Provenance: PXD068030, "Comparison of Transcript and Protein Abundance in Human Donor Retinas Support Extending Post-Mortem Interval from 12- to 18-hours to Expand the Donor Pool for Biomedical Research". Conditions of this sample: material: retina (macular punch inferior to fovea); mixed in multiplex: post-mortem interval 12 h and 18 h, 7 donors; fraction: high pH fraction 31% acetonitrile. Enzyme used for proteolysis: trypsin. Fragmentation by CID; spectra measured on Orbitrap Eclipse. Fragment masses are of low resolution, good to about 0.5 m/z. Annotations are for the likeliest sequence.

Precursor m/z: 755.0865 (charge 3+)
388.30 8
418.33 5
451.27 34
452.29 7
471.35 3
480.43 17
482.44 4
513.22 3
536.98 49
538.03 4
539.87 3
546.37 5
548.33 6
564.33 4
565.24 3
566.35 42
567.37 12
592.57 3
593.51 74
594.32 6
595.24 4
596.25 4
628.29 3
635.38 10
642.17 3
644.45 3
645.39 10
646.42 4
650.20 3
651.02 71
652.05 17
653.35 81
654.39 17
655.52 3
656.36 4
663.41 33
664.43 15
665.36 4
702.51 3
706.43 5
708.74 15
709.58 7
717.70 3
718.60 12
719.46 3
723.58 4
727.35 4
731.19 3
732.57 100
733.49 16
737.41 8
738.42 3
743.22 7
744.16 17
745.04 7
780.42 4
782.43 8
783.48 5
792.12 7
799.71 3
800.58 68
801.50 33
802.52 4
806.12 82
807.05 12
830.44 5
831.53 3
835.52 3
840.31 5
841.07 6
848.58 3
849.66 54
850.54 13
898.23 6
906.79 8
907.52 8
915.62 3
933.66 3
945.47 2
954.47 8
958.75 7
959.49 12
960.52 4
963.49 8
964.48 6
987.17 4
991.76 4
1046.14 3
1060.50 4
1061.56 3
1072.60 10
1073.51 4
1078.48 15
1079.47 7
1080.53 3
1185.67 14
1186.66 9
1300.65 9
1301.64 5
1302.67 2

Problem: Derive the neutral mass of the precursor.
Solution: 2262.238 Da = 3 × (m/z − 1.00728).

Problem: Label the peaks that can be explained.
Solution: 451.27 = y1, 566.35 = y2, 653.35 = y3, 800.58 = y4, 963.49 = y5, 1078.48 = y6, 596.25 = y7(2+), 418.33 = b1, 546.37 = b2, 645.39 = b3, 830.44 = b5, 959.49 = b6, 480.43 = b6(2+), 1072.60 = b7, 536.98 = b7(2+), 1185.67 = b8, 593.51 = b8(2+), 1300.65 = b9, 651.02 = b9(2+), 732.57 = b10(2+), 806.12 = b11(2+), 849.66 = b12(2+), 548.33 = y2-H2O, 635.38 = y3-H2O, 782.43 = y4-H2O, 945.47 = y5-H2O, 1060.50 = y6-H2O, 452.29 = y1+i, 567.37 = y2+i, 646.42 = b3+i, 654.39 = y3+i, 783.48 = y4-H2O+i, 801.50 = y4+i, 960.52 = b6+i, 964.48 = y5+i, 1073.51 = b7+i, 1079.47 = y6+i, 1186.66 = b8+i, 1301.64 = b9+i

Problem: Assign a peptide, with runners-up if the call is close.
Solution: (tmtpro)-LQVGQELIDYFSDK(tmtpro)
Confidence: 0.99